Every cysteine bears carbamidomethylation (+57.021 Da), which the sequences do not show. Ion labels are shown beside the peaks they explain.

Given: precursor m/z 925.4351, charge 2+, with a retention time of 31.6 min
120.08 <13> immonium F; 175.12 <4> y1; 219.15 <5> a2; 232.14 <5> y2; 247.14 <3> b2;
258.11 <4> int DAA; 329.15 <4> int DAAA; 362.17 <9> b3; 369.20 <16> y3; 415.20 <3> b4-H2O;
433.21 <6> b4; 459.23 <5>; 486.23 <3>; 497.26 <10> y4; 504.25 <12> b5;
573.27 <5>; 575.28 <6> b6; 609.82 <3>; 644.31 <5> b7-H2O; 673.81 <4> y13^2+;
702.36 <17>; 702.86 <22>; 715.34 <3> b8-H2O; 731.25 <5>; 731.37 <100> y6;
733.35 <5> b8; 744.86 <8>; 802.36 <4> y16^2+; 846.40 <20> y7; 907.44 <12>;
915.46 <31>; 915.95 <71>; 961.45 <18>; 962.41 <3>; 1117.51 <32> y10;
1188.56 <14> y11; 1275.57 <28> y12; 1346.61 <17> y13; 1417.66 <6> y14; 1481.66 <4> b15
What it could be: {"FVDAAASAGVDDPHQHGR": 0.99}
Modified residues: none
Elemental formula: C78H116N26O27
Explained intensity: 63%
Protein match: Cartilage acidic protein 1 (CRTAC1, Q9NQ79)
Precursor neutral mass: 1848.856 Da

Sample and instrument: Sample origin: Homo sapiens. Fragmented using HCD.